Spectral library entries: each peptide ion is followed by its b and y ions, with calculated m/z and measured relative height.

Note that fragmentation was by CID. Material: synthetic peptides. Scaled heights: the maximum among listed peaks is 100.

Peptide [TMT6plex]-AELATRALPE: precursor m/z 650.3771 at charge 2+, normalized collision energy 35
245.113 4 y2
301.207 34 b1
343.695 4 y6++
358.197 20 y3
379.214 3 y7++
429.234 9 y4
430.250 39 b2
435.756 4 y8++
436.264 79 b6++
471.782 37 b7++
500.277 11 y9++
528.324 12 b8++
543.334 33 b3
585.336 100 y5
614.371 61 b4
686.383 12 y6
715.419 13 b5
757.420 22 y7
870.504 38 y8
871.520 24 b6
942.557 7 b7
999.547 46 y9
1152.694 1 b9

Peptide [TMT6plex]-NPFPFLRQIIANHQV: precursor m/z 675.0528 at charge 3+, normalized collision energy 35
246.145 2 y2
344.213 7 b1
383.204 2 y3
497.247 2 y4
551.324 9 b7++
568.284 7 y5
588.334 9 b3
615.353 5 b8++
728.437 30 b10++
763.956 30 b11++
820.977 100 b12++
832.456 7 b5
840.473 7 y14++
889.507 93 b13++

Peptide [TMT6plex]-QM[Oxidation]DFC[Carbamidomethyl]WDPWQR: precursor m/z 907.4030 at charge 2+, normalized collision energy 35
358.229 2 b1
586.310 100 y4
620.291 8 b3
767.360 1 b4
927.390 1 b5
1047.447 2 y7
1113.469 2 b6
1194.515 14 y8
1228.496 59 b7
1309.542 1 y9

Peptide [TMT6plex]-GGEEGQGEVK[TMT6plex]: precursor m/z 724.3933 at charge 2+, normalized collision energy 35
287.192 6 b1
344.213 8 b2
376.276 65 y1
473.256 77 b3
475.344 85 y2
552.790 9 y8++
581.301 1 y9++
602.298 72 b4
604.387 19 y3
659.320 19 b5
661.408 50 y4
787.378 41 b6
789.467 11 y5
844.400 14 b7
846.488 95 y6
973.442 100 b8
975.531 60 y7
1072.511 61 b9
1104.573 5 y8
1161.595 12 y9

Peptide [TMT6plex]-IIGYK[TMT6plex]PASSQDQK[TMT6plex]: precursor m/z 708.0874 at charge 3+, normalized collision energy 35
343.254 18 b1
376.276 6 y1
456.338 10 b2
504.334 49 y2
513.360 5 b3
517.344 24 b5++
545.291 2 y8++
565.871 1 b6++
601.389 9 b7++
619.361 7 y3
644.905 12 b8++
676.423 6 b4
688.421 7 b9++
723.919 5 y9++
747.420 4 y4
752.450 8 b10++
805.451 7 y10++
809.964 100 b11++
833.962 21 y11++
834.452 29 y5
873.993 8 b12++
890.504 55 y12++
921.484 10 y6
992.521 2 y7
1033.681 6 b5
1089.574 28 y8
1618.921 1 b11

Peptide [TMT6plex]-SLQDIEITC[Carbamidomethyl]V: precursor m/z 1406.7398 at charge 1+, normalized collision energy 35
430.286 3 b2
558.345 9 b3
673.372 67 b4
786.456 32 b5
915.498 100 b6
1028.583 84 b7
1129.630 43 b8
1289.661 21 b9